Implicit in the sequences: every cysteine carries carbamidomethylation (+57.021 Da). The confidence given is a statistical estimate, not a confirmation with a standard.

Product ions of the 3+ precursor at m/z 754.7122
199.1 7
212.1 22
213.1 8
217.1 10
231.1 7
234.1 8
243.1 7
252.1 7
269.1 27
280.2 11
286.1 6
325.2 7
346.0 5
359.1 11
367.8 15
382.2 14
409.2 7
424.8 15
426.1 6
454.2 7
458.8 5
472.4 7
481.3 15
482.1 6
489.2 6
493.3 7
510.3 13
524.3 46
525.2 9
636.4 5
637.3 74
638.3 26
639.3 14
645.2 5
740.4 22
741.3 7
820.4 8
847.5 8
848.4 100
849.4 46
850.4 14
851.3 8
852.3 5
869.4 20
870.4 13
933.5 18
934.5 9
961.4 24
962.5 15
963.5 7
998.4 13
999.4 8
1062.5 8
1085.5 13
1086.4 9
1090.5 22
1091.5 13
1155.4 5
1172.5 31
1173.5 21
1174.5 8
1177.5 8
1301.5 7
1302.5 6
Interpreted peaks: {"b7": 848.4, "b5": 637.3, "b4": 524.3, "b7 isotope": 849.4, "y10": 1172.5, "y2": 269.1, "b5 isotope": 638.3, "b8": 961.4, "y6": 740.4, "b9": 1090.5, "y10 isotope": 1173.5, "y7": 869.4, "a8": 933.5, "b8^2": 481.3, "b8 isotope": 962.5, "b6^2": 367.8, "b7^2": 424.8, "y3": 382.2, "y5": 639.3, "y9": 1085.5, "b9 isotope": 1091.5, "y4": 510.3, "y7 isotope": 870.4, "y8": 998.4, "b2": 280.2, "y9 isotope": 1086.4, "b4 isotope": 525.2, "a7": 820.4, "y8 isotope": 999.4, "b10": 1177.5, "y11": 1301.5, "b3": 409.2, "y6 isotope": 741.3, "y4-17": 493.3, "y11 isotope": 1302.5}
Proposed peptide: IR[+10.0083]EDLPNLESSEETEQINK[+8.0142] 99%
Modifications: a heavy SILAC label on R2 and a heavy SILAC label on K19; Calculated monoisotopic mass: 2261.1142 Da; Precursor mass error: +0.3 ppm; From protein: Vacuolar protein sorting-associated protein 35 (VPS35, Q96QK1); Protein's organism: Homo sapiens; Order taken from the database: I1-R2, N18-K19

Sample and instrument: The sample was obtained from Homo sapiens. Acquisition instrument: Orbitrap Fusion. Expect fragment mass errors of up to 0.5 m/z.